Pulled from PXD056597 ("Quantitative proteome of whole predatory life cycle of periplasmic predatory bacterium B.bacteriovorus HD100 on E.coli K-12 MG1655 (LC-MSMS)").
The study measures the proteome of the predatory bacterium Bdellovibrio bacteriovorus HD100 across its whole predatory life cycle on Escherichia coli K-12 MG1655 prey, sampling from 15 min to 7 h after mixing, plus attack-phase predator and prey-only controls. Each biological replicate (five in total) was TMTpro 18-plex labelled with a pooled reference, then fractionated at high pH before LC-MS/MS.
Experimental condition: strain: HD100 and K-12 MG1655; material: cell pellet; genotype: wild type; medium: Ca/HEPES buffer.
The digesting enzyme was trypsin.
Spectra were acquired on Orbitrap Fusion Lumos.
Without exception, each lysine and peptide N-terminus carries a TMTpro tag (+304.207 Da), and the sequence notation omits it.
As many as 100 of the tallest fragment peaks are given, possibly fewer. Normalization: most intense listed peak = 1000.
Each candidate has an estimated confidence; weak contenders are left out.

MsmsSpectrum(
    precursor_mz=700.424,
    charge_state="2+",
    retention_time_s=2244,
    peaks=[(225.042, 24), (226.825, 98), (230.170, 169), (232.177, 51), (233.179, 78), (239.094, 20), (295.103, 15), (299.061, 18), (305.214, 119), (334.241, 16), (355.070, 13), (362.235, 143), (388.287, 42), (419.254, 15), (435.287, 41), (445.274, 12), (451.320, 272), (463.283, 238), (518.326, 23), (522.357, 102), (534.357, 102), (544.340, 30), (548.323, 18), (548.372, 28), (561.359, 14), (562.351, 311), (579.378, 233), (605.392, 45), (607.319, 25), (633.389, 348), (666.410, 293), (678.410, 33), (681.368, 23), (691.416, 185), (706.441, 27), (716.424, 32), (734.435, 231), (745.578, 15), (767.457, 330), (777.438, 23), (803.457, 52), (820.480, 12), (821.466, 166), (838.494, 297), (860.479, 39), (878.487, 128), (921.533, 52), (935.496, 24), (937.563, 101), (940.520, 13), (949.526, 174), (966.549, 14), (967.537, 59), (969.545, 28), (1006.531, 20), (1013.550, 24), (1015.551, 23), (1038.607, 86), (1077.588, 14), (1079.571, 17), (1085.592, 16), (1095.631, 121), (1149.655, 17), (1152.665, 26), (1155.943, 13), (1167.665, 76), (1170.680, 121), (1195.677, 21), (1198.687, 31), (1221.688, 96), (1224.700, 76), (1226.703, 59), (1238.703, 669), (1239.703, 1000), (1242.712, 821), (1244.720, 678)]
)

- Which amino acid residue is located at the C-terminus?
  K, lysine.

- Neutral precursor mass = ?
  1398.833 Da, the result of (m/z minus 1.00728) times 2.

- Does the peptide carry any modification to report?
  No, none.

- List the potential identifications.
  GTVATSGAK (99%)

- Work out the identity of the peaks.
  305.21,whole tag
334.24,a1
362.24,b1
435.29,a2
445.27,b2-H2O
451.32,y1
463.28,b2
522.36,y2
534.36,a3
544.34,b3-H2O
562.35,b3
579.38,y3
605.39,a4
633.39,b4
666.41,y4
691.42,prec-H2O²⁺
706.44,a5
716.42,b5-H2O
734.44,b5
767.46,y5
803.46,b6-H2O
820.48,y6-H2O
821.47,b6
838.49,y6
860.48,b7-H2O
878.49,b7
921.53,a8
937.56,y7
949.53,b8
1038.61,y8

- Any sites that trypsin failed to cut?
  No.

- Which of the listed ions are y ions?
  y1, y2, y3, y4, y5, y6, y7 and y8.

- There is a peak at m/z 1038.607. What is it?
  Peak at m/z 1038.607, assigned y8: the last 8 residues (TVATSGAK), charge 1+.

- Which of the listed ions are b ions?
  b1, b2, b3, b4, b5, b6, b7 and b8.